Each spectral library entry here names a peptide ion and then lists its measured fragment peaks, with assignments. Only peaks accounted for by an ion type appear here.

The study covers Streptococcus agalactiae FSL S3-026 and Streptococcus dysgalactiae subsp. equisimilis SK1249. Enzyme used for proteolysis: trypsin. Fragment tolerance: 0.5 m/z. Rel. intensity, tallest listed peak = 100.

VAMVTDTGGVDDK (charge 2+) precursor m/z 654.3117
302.10 <17%> b3,
373.18 <14%> a4,
377.13 <21%> y3,
401.17 <28%> b4,
502.26 <15%> b5,
533.26 <15%> y5,
569.37 <74%> y11++,
590.25 <24%> y6,
617.29 <13%> b6,
645.40 <53%> precursor-H2O++,
691.31 <18%> y7,
718.43 <14%> b7,
806.31 <34%> y8,
807.31 <17%> y8 13C,
907.35 <100%> y9,
908.38 <46%> y9 13C,
931.39 <20%> b10,
932.46 <11%> b10 13C,
1006.52 <41%> y10,
1007.44 <19%> y10 13C,
1137.43 <21%> y11
Confidence in the match: 99%

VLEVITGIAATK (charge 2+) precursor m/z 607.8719
213.10 <17%> b2,
248.16 <15%> y2,
319.21 <48%> y3,
342.18 <17%> b3,
390.28 <50%> y4,
441.28 <42%> b4,
501.96 <18%> y10++,
503.25 <17%> y5,
554.39 <61%> b5,
555.37 <17%> b5 13C,
560.40 <100%> y6,
561.35 <25%> y6 13C,
599.02 <82%> precursor-H2O++,
637.40 <15%> b6-H2O,
655.44 <67%> b6,
656.43 <31%> b6 13C,
661.46 <78%> y7,
662.45 <25%> y7 13C,
712.55 <16%> b7,
774.52 <59%> y8,
775.50 <32%> y8 13C,
825.58 <45%> b8,
826.62 <17%> b8 13C,
873.56 <41%> y9,
874.65 <19%> y9 13C,
896.65 <61%> b9,
897.56 <25%> b9 13C,
967.65 <24%> b10,
1002.61 <61%> y10,
1003.60 <33%> y10 13C,
1068.70 <16%> b11
Confidence in the match: 99%